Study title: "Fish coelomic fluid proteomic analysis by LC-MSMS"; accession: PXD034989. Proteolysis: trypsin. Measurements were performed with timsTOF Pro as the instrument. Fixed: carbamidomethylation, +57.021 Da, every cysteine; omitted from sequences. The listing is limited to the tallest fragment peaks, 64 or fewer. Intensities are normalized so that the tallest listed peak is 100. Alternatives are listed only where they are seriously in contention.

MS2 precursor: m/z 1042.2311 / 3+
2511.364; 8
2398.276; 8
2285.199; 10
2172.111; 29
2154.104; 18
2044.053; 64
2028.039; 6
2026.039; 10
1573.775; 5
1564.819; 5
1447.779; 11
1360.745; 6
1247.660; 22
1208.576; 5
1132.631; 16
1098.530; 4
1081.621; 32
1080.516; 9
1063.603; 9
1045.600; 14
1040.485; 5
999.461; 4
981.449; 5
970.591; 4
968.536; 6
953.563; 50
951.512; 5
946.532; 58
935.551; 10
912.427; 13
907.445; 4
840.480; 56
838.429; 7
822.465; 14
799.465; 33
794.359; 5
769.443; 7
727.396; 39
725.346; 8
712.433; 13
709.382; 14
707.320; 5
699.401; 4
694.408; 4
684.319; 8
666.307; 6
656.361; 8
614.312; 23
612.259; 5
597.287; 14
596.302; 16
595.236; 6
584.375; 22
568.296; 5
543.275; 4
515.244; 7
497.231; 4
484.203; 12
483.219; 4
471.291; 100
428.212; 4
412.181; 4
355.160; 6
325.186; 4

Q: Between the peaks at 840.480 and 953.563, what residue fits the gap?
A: The spacing comes out at 113.083. That corresponds to leucine or isoleucine (L/I), residue mass 113.084.

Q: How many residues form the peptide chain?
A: Residues: 28.

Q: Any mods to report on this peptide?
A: None.

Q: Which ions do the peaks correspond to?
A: y4 (471.291) | y18 (2044.053) | y8 (946.532) | b8 (840.480) | b9 (953.563) | b7 (727.396) | y7 (799.465) | b10 (1081.621) | y19 (2172.111) | b6 (614.312) | y5 (584.375) | y11 (1247.660) | y19-H2O (2154.104) | y10 (1132.631) | b6-H2O (596.302) | b8-H2O (822.465) | b7-H2O (709.382) | y9 (1045.600) | b6-NH3 (597.287) | y6 (712.433) | internal PEQE (484.203) | y13 (1447.779) | y20 (2285.199) | b9-H2O (935.551) | y18-H2O (2026.039) | b10-H2O (1063.603) | y22 (2511.364) | y21 (2398.276) | internal PEQELS (684.319) | b5 (515.244) | y12 (1360.745) | internal QPE (355.160) | b14 (1564.819) | internal PVQ (325.186) | b4 (428.212) | b5-H2O (497.231) | a7 (699.401) | internal QPEQ (483.219)

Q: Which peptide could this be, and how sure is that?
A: AIDQSVLLLQPEQELSLDSVFSQLPVQK
Match probability: 99%